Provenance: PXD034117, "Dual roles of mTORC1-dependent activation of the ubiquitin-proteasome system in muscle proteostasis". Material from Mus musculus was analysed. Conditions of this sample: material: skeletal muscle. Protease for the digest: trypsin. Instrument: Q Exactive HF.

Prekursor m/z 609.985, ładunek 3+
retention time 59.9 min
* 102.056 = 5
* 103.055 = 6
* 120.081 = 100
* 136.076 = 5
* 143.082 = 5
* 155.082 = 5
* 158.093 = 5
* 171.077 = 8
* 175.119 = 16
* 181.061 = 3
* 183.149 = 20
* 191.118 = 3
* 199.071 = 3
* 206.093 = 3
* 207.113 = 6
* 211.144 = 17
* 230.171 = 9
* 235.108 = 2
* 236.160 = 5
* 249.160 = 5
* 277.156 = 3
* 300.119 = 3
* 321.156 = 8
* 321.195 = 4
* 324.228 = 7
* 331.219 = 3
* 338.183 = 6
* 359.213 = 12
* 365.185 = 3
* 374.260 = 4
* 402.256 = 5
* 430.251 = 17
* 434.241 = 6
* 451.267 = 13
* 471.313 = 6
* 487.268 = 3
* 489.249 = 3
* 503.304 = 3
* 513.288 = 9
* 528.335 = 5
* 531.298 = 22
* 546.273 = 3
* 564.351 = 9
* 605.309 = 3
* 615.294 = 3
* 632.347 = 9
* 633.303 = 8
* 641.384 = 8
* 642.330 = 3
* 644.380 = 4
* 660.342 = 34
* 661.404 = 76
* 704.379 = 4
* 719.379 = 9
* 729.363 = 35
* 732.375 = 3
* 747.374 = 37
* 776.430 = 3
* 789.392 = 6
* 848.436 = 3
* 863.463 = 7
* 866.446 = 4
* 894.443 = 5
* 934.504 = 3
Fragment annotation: 120.08 [immonium F]; 661.40 [y5]; 747.37 [b5]; 729.36 [b5-H2O]; 660.34 [b4]; 531.30 [b3]; 183.15 [internal PI-CO]; 430.25 [b2]; 211.14 [internal PI]; 175.12 [y1]; 451.27 [y3]; 359.21 [b1]; 230.17 [whole tag]; 719.38 [a5]; 513.29 [b3-H2O]; 564.35 [y4]; 632.35 [a4]; 321.16 [y2-NH3]; 324.23 [internal PIL]; 863.46 [y7]; 338.18 [y2]; 207.11 [internal SF-CO]; 434.24 [y3-NH3]; 102.06 [immonium E]; 402.26 [a2]; 249.16 [internal LY-CO]; 136.08 [immonium Y]; 894.44 [b6]; 158.09 [y1-NH3]; 644.38 [y5-NH3]; 866.45 [a6]; 503.30 [a3]; 642.33 [b4-H2O]; 934.50 [y8]; 331.22 [a1]; 776.43 [y6]; 300.12 [internal SDP]; 277.16 [internal LY]; 235.11 [internal SF]
Best hit: (+229.16)-EATESFASDPILYR
Match probability: 0.99
Modified residues: a TMT 6/10/11-plex tag on the N-terminus
Formula: C79[13C]4H127N18[15N]O27
Explained intensity: 83%
Cleavages seen: 13 of 13
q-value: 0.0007
Order not fixed by the main ion series: none